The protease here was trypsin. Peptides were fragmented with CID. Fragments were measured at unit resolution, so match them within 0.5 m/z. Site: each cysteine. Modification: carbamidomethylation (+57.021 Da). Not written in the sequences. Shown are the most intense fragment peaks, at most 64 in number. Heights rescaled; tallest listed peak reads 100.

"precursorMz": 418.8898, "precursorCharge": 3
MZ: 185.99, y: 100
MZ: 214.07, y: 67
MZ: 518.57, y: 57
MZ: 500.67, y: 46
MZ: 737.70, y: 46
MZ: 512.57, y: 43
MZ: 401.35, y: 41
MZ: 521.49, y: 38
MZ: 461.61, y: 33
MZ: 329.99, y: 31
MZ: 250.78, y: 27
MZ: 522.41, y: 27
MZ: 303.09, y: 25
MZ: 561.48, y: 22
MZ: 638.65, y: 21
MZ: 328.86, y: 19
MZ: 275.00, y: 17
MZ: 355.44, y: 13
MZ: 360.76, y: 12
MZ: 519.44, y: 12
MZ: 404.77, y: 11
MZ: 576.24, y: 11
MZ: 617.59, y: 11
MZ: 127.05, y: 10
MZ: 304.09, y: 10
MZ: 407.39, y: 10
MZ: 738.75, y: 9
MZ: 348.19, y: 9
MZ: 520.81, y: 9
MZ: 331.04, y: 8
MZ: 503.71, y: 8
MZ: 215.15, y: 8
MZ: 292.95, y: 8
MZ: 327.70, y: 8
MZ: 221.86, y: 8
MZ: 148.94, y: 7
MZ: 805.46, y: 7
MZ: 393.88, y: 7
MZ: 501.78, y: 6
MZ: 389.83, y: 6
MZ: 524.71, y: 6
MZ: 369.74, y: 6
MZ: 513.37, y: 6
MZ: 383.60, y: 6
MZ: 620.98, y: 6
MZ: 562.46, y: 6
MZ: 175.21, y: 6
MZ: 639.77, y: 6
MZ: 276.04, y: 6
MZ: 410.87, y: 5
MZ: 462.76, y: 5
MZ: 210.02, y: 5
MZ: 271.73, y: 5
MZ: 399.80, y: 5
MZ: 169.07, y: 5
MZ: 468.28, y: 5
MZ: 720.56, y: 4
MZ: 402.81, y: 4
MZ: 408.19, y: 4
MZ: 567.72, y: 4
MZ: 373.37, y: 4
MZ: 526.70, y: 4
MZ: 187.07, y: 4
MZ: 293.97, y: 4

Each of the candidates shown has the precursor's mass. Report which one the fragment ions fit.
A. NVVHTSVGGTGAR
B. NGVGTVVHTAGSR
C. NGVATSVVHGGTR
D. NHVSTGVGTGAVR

Option A.

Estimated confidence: 0.95
Ions assigned:
- 461.61: y5
- 518.57: y6
- 617.59: y7
- 521.49: y11++
- 348.19: y11+++
- 638.65: b6
- 737.70: b7
- 462.76: y5 13C
- 519.44: y6 13C
- 639.77: b6 13C
- 738.75: b7 13C